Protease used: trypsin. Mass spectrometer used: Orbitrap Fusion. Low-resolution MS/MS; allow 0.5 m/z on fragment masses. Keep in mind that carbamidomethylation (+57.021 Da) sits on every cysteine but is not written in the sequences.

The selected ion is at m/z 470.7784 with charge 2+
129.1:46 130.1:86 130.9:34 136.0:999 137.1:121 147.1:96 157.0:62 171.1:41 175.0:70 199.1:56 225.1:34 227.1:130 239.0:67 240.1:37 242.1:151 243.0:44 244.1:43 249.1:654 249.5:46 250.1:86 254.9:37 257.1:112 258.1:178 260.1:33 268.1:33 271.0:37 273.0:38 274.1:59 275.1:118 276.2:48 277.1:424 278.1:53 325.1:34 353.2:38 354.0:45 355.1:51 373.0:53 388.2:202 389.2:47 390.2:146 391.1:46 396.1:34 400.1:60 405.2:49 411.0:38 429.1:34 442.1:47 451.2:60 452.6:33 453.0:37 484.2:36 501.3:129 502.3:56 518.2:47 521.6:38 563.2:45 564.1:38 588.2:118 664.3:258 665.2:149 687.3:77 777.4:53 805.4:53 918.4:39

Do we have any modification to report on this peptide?
None.

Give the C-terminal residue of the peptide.
K = lysine.

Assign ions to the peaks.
{"147.1": "y1 +K", "275.1": "y2 +Q", "388.2": "y3 +L", "501.3": "y4 +L", "664.3": "y5 +Y", "277.1": "b2 +YL", "130.1": "y1-NH3", "257.1": "y2-H2O", "258.1": "y2-NH3", "249.1": "a2", "502.3": "y4 iso1"}

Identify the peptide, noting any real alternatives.
YLYLLQK (0.99)

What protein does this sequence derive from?
Uncharacterized protein (Tery_1512, Q115M7), residues 315 to 321.

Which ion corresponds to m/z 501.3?
It is y4 at m/z 501.3: the last 4 residues (LLQK), charge 1+.